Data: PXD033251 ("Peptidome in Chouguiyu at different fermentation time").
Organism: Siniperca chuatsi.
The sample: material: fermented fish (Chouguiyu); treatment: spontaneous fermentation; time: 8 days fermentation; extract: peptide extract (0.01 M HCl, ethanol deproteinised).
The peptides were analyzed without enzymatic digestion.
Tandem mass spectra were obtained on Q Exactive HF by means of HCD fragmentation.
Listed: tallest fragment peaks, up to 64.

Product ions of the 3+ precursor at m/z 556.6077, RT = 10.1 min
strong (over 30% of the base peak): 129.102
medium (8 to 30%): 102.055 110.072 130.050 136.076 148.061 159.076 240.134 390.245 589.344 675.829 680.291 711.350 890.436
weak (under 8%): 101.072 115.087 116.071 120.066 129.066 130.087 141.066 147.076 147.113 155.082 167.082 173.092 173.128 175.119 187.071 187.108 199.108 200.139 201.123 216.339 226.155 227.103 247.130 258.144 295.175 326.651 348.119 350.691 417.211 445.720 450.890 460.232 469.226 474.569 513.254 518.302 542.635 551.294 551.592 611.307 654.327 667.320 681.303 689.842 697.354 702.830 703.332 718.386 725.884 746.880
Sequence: GQKDSYVGDEAQSKR
Probability correct: 0.99
PTMs: none; Precursor mass error: +6.1 ppm; Share of listed intensity explained: 24%; Backbone bonds with an ion: 7 of 14; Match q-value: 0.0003; Residues whose order the peaks leave open: G1-V7, S13-K14
Marked peaks:
m/z 175.119: y1
m/z 390.245: y3
m/z 518.302: y4
m/z 589.344: y5
m/z 295.175: y5++
m/z 718.386: y6
m/z 417.211: y7++
m/z 890.436: y8
m/z 445.720: y8++
m/z 350.691: y6-H2O++
m/z 611.307: y11-H2O++
m/z 101.072: imm. Q
m/z 102.055: imm. E
m/z 136.076: imm. Y